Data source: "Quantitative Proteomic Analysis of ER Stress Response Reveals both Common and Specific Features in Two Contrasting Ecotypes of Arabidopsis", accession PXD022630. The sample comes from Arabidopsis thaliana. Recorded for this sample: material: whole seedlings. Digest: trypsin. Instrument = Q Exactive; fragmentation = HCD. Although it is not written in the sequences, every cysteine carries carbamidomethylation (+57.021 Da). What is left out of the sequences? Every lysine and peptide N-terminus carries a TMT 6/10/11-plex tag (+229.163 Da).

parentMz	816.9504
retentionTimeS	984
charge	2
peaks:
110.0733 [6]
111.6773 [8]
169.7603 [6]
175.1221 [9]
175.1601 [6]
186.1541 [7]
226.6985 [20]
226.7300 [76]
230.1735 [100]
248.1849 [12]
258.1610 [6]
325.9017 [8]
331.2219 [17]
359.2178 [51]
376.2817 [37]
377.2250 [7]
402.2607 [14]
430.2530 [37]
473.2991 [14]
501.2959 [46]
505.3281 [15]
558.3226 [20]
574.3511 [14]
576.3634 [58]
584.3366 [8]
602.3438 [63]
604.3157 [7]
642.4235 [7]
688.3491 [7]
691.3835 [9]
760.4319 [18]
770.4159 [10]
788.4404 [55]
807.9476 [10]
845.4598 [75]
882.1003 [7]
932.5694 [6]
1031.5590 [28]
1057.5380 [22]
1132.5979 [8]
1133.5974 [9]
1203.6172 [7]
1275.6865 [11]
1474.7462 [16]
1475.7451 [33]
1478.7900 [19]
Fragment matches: {"376.2817": "y1+ +K", "505.3281": "y2+ +E", "576.3634": "y3+ +A", "691.3835": "y4+ +D", "1031.5590": "y7+ +WGP", "1132.5979": "y8+ +T", "1203.6172": "y9+ +A", "359.2178": "b1+ +E", "430.2530": "b2+ +A", "501.2959": "b3+ +A", "602.3438": "b4+ +T", "788.4404": "b5+ +W", "845.4598": "b6+ +G", "1057.5380": "b8+ +PD", "584.3366": "b4-H2O+", "770.4159": "b5-H2O+", "331.2219": "a1+", "402.2607": "a2+", "473.2991": "a3+", "574.3511": "a4+", "760.4319": "a5+", "807.9476": "precursor-H2O++", "230.1735": "whole tag", "1133.5974": "y8+ isotope"}
Best candidate: EAATWGPDAEK
P(correct): 0.99
Calculated monoisotopic mass: 1631.8561 Da | Precursor error: +18.5 ppm | Intensity explained: 70% | Bonds covered: 10 of 10 | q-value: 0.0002 | Order not fixed by the main ion series: none